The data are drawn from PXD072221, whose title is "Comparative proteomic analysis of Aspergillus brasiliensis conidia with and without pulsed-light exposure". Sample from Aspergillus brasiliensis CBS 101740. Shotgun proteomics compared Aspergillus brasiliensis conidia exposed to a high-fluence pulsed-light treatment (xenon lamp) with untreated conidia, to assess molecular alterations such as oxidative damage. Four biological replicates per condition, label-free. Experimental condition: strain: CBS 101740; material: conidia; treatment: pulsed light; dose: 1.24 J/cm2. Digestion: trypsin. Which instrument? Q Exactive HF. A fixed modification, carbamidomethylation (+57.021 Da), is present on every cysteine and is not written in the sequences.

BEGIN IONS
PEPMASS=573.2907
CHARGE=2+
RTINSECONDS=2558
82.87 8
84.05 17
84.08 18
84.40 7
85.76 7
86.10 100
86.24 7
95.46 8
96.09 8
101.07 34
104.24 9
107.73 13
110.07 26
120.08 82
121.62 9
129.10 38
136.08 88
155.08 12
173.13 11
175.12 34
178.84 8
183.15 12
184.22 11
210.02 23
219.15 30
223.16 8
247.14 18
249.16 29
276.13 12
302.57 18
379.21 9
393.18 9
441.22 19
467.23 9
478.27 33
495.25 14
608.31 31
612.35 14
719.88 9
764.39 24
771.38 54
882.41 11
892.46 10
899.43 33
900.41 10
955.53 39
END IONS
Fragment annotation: y1 +R 175.12, y3 +GF 379.21, y6 +GTA 608.31, y7 +Y 771.38, y8 +Q 899.43, b2 +VF 247.14, y8-NH3 882.41, y8-H2O²⁺ 441.22, a2 219.15, int(AGF) 276.13, imm(Q-NH3) 84.05, imm(Q) 101.07, imm(F) 120.08, imm(Y) 136.08
Putative IDs:
* VFQYGTAGFR	0.99
PTMs: none
Formula: C54H76N14O14
Precursor mass error: +0.3 ppm
Cleavages seen: 5 of 9
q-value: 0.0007
Order not shown by the fragments: V1-F2, G5-A7, G8-F9